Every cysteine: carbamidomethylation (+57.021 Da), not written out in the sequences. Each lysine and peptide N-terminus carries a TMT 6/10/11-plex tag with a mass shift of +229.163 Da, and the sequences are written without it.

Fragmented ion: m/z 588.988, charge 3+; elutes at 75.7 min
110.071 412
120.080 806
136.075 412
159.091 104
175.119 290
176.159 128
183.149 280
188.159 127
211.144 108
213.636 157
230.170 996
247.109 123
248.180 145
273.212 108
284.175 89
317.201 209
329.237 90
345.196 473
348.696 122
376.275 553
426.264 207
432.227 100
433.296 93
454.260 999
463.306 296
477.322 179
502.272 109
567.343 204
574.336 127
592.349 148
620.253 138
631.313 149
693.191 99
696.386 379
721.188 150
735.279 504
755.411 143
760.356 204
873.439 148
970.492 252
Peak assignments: y1 = 175.12; y4 = 502.27; y5 = 631.31; y6 = 760.36; y7 = 873.44; y8 = 970.49; b1 = 317.20; b2 = 454.26; b3 = 567.34; b3++ = 284.18; b4 = 696.39; b4++ = 348.70; a2 = 426.26; imm H = 110.07; tag ion = 230.17
Best match: SHLEVPLEENVNR
Probability: 99%
Elemental formula: C73[13C]4H126N21[15N]O25
Theoretical neutral mass: 1763.9369 Da
Explained intensity: 46%
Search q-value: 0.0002
Protein: Coiled-coil domain-containing protein 124 (CCDC124, Q96CT7)
Position in protein: 122-134
Organism: Homo sapiens
Order not shown by the fragments: N10-N12

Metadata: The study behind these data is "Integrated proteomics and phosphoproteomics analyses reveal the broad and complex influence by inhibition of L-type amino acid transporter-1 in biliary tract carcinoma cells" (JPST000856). Source organism: Homo sapiens. Sample conditions: strain: KKU-100; material: biliary tract cancer cells; extract: whole proteome. Enzyme: trypsin. These spectra were measured on Q Exactive.